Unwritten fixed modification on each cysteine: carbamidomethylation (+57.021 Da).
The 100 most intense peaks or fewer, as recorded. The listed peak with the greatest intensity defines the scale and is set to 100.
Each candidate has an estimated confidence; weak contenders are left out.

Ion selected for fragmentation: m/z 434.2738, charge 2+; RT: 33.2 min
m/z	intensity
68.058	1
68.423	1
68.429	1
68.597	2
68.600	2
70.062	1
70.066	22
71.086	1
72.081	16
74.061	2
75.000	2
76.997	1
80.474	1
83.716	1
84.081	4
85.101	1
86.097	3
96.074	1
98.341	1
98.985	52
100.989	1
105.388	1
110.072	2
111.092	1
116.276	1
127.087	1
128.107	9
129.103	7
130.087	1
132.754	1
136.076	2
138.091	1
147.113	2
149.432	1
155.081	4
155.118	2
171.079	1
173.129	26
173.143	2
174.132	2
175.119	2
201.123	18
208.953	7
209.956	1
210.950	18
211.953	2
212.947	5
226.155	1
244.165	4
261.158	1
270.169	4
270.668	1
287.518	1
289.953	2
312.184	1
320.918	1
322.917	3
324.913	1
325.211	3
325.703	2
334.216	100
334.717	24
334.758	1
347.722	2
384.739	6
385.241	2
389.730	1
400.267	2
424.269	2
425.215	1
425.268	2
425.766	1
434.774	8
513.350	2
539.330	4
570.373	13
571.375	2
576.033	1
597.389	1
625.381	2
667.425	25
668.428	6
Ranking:
#1 VTPGIRPK 99%
Mods: none; Molecular formula: C39H70N12O10; Calculated monoisotopic mass: 866.5338 Da; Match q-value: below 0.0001; Observed mass: 866.533 Da; Stretches of unproven order: none
Fragment assignments:
  70.066 Imm-P
  72.081 Imm-V
  74.061 Imm-T
  84.081 Imm-K-NH3
  86.097 Imm-L/I
  127.087 PG-CO internal
  129.103 y1-H2O
  130.087 y1-NH3
  147.113 y1
  155.081 PG internal
  173.129 a2
  174.132 a2+i
  201.123 b2
  226.155 y2-H2O
  244.165 y2
  325.703 y6-NH3(2+)
  334.216 y6(2+)
  334.717 y6(2+)+i
  384.739 y7(2+)
  385.241 y7(2+)+i
  400.267 y3
  424.269 PGIR internal
  513.350 y4
  570.373 y5
  571.375 y5+i
  667.425 y6
  668.428 y6+i

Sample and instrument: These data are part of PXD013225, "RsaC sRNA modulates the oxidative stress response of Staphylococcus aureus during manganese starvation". Sample origin: Staphylococcus aureus. Recorded for this sample: material: cytoplasmic proteins; method: label-free nanoLC-MS/MS. The digesting enzyme was trypsin.